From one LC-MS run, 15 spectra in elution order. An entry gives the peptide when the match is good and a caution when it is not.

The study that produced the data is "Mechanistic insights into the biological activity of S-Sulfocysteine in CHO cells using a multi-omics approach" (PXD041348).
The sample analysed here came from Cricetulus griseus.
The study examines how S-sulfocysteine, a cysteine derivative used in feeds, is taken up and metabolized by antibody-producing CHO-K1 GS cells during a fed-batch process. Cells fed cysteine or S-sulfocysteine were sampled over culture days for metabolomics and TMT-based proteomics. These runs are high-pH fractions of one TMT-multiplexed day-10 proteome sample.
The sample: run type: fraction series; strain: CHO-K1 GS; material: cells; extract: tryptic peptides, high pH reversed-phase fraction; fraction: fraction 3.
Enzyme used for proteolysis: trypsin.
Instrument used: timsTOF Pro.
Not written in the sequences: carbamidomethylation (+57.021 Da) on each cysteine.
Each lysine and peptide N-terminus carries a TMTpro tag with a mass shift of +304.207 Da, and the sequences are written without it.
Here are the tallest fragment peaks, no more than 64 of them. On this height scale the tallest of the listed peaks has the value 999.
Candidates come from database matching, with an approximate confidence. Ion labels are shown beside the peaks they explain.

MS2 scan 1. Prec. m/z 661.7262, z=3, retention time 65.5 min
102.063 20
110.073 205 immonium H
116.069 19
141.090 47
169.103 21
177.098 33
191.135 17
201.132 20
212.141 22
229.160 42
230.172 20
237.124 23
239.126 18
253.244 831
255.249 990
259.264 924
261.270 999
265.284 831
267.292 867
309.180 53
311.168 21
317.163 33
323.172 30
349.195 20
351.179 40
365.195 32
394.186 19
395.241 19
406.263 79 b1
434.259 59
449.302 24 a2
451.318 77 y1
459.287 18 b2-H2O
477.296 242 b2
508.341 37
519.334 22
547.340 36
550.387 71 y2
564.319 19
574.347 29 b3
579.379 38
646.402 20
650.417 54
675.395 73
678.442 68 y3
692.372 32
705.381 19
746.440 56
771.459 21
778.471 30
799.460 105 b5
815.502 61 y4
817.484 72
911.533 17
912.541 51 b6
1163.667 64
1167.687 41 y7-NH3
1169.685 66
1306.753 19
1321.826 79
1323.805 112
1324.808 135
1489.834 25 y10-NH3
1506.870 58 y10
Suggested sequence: TAPPQLQQHQVK
Chance of being right: 90%
Could also be: none close
Precursor mass error: +0.5 ppm | Bonds covered: 9 of 11 | Observed mass: 1982.157 Da | Peptide ends: one end was not made by the enzyme

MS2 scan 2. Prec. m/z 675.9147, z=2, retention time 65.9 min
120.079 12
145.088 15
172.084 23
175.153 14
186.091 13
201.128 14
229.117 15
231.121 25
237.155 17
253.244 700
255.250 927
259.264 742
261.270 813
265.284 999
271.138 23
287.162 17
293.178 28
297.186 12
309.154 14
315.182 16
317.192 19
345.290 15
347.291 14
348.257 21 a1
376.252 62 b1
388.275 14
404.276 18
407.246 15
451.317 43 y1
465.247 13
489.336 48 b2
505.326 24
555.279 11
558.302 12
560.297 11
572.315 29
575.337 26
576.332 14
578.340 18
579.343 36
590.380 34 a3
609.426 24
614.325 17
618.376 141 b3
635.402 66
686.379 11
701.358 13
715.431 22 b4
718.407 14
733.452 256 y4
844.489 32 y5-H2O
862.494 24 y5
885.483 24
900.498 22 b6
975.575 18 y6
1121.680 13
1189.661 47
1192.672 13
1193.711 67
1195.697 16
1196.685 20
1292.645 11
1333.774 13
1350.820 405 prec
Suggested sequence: ALEPGQK
Chance of being right: 45%
Could also be: none close
Observed mass: 1349.815 Da

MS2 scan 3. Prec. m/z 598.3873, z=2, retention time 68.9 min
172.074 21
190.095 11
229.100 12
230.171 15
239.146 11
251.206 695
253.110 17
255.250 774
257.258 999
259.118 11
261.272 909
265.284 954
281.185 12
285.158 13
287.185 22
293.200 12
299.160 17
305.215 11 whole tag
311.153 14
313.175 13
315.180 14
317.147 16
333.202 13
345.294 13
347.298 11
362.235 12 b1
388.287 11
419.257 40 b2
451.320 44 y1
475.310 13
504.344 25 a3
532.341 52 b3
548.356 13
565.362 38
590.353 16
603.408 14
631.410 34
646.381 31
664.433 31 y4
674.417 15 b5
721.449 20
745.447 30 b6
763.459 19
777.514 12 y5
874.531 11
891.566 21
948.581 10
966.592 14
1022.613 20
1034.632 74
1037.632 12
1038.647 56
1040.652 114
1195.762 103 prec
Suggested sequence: GGLAAAK
Chance of being right: 70%
Could also be: none close
Observed mass: 1194.760 Da

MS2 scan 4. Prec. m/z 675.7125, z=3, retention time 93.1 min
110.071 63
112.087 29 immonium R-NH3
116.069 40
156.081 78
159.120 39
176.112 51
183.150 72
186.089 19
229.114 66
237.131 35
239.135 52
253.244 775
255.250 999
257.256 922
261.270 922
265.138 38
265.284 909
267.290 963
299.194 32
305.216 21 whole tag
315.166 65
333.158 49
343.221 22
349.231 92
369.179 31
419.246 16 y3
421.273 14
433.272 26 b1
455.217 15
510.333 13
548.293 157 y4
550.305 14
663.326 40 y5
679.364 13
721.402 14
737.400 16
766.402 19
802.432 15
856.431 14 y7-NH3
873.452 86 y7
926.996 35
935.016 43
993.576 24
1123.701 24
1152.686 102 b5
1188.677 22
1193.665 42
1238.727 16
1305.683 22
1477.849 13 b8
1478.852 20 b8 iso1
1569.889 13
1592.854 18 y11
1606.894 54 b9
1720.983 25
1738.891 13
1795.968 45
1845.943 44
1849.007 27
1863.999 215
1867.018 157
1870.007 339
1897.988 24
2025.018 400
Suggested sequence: QETGKPLDEMLR
Chance of being right: 55%
Could also be: none close
Observed mass: 2024.116 Da

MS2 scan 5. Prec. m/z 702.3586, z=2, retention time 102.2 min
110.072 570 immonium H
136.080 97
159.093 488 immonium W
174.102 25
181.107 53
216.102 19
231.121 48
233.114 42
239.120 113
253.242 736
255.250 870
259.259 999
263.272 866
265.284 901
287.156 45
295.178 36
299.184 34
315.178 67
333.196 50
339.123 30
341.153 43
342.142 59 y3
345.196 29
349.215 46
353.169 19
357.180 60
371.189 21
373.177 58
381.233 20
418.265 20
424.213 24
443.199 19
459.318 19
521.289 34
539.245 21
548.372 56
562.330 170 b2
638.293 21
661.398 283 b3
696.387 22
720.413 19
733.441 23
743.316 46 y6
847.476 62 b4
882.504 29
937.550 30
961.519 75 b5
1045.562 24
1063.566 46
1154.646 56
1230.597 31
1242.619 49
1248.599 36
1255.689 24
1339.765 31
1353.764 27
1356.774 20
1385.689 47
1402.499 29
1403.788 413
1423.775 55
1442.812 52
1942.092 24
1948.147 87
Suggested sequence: AWVWNTHAD
Chance of being right: 25%
Could also be: none close
Observed mass: 1402.703 Da

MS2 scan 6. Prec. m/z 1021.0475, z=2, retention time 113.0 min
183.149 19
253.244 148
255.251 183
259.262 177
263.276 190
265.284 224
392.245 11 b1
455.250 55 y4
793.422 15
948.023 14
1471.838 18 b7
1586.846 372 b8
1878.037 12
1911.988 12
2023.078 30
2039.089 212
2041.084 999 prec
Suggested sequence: SPWSNKYDPPLE
Chance of being right: 85%
Could also be: none close
Precursor mass error: -0.4 ppm | Bonds covered: 3 of 11 | Observed mass: 2040.080 Da | Peptide ends: one end was not made by the enzyme

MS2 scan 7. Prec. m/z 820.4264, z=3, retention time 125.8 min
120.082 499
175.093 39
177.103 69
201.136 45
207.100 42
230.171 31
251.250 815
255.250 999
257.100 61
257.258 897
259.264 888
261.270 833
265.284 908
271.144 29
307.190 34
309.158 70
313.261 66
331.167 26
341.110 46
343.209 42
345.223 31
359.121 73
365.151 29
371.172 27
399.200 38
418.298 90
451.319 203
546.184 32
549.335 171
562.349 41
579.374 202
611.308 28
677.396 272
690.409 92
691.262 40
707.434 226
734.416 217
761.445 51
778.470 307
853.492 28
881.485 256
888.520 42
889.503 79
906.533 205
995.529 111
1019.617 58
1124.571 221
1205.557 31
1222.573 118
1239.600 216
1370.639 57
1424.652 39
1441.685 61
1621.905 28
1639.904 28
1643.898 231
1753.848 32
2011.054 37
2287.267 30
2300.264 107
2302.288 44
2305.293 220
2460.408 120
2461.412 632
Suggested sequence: no confident match
Observed mass: 2458.257 Da

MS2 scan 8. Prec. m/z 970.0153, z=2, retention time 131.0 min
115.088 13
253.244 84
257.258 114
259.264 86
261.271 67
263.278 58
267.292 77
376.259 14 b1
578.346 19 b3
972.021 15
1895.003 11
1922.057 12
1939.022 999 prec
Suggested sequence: ATTPQFPDMILSASR
Chance of being right: 60%
Could also be: none close
Observed mass: 1938.016 Da

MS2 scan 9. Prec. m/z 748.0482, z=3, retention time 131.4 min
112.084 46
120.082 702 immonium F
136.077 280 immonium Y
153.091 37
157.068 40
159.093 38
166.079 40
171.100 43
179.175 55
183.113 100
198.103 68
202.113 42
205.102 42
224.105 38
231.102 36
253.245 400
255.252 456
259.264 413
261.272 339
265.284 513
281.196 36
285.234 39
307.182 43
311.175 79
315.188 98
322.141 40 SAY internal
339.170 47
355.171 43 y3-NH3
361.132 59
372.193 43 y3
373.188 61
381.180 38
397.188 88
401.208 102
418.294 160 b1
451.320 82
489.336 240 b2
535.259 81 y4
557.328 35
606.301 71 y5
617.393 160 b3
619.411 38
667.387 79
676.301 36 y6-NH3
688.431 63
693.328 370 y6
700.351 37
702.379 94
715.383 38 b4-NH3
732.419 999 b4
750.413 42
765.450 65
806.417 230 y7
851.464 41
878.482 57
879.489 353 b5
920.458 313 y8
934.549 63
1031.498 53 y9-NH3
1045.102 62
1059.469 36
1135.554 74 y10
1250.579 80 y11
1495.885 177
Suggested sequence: LAQDFLDSQNLSAYNT(-h2o)R
Chance of being right: 85%
Could also be: none close
Precursor mass error: -5.5 ppm | Bonds covered: 13 of 16 | Observed mass: 2241.123 Da

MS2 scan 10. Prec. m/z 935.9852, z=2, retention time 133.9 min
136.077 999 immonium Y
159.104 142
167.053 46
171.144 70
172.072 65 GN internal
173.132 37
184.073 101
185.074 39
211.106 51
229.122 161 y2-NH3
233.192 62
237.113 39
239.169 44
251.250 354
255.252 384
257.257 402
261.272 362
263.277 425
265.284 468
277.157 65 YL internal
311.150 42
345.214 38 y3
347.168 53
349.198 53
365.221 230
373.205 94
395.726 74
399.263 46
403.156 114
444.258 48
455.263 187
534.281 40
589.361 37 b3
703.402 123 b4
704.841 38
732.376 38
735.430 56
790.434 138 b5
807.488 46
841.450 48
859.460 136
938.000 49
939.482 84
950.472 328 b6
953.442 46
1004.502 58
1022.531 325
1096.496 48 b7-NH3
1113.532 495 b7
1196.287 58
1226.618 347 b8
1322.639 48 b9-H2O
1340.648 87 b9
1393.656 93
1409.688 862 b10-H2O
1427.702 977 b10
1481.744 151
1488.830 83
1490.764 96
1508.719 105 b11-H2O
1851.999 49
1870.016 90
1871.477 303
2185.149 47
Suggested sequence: NLGNSCYLNSVVQV
Chance of being right: 99%
Could also be: none close
Precursor mass error: -1.1 ppm | Bonds covered: 9 of 13 | Source protein: Ubiquitin carboxyl-terminal hydrolase (Usp5, A0A8C2QCW6) | Observed mass: 1869.956 Da | Peptide ends: one end was not made by the enzyme

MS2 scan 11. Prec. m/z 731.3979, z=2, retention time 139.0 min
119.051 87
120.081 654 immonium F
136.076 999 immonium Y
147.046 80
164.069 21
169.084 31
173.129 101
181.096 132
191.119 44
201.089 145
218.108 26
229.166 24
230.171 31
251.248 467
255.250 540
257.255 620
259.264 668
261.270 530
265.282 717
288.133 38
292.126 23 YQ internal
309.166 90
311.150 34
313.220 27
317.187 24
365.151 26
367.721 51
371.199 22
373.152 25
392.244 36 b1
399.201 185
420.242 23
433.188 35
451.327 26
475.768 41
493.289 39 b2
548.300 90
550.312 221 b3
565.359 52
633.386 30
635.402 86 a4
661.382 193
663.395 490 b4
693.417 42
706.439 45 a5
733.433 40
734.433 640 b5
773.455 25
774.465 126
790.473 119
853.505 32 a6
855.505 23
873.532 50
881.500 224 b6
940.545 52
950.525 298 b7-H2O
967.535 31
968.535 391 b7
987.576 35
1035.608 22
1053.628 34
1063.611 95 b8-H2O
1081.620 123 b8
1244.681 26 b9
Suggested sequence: STGLAFSLYQA
Chance of being right: 99%
Could also be: none close
Precursor mass error: -1.6 ppm | Bonds covered: 9 of 10 | Observed mass: 1460.781 Da | Peptide ends: one end was not made by the enzyme

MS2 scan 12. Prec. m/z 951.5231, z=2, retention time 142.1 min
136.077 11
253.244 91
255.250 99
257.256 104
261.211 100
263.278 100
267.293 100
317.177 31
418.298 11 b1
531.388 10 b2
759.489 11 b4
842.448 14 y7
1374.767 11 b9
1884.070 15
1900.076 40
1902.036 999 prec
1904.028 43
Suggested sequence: LIDLWDSQVQQPR
Chance of being right: 90%
Could also be: none close
Precursor mass error: -0.8 ppm | Bonds covered: 5 of 12 | Observed mass: 1901.032 Da

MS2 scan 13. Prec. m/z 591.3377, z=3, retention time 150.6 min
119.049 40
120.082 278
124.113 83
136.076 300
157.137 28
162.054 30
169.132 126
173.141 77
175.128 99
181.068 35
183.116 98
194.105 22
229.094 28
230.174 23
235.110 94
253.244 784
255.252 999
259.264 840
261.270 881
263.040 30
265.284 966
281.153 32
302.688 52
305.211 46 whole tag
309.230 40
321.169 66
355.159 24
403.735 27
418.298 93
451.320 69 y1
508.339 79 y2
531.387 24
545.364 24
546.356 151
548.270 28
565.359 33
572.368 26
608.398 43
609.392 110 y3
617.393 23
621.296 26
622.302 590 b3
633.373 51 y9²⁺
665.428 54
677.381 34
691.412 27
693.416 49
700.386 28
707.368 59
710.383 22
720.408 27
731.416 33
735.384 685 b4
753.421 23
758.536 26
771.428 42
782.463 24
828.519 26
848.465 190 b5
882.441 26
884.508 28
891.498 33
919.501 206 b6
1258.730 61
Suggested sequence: DSDLLALMTGK
Chance of being right: 99%
Could also be: none close
Precursor mass error: -7.6 ppm | Bonds covered: 8 of 10 | Source protein: Sterol carrier protein 2 (Scp2, G3GW11) | Observed mass: 1770.991 Da | Peptide ends: one end was not made by the enzyme

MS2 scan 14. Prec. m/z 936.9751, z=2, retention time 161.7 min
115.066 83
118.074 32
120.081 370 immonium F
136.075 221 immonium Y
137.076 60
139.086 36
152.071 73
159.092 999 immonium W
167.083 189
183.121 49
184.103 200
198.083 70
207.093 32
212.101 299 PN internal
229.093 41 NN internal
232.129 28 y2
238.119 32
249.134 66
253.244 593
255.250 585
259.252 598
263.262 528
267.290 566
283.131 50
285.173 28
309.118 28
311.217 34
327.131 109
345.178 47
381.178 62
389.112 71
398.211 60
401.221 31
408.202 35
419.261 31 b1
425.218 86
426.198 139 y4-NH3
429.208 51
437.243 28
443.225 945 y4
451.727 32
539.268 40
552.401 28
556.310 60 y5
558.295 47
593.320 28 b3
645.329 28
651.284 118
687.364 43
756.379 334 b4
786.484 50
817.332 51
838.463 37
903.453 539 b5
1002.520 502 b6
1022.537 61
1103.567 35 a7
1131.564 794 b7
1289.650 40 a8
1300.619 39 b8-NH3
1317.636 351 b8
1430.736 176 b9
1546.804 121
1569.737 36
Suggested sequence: NSSYFVEWIPNNV
Chance of being right: 99%
Could also be: none close
Precursor mass error: -1.2 ppm | Bonds covered: 9 of 12 | Observed mass: 1871.936 Da | Peptide ends: one end was not made by the enzyme

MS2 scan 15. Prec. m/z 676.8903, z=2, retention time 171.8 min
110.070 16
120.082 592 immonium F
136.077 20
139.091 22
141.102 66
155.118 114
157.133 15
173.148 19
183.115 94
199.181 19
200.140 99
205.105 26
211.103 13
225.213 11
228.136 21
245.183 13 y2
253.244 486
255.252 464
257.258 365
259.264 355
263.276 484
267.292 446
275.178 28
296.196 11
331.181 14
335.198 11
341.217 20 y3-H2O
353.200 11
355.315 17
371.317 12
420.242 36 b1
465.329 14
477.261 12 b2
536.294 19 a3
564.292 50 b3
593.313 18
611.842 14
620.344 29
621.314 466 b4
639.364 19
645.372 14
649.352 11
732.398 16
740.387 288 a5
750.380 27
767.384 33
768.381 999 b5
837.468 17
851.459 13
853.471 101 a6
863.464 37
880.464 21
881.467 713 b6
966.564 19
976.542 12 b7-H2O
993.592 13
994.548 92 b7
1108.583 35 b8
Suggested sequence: DGSGFLINLI
Chance of being right: 99%
Could also be: none close
Precursor mass error: -0.9 ppm | Bonds covered: 8 of 9 | Observed mass: 1351.766 Da | Peptide ends: one end was not made by the enzyme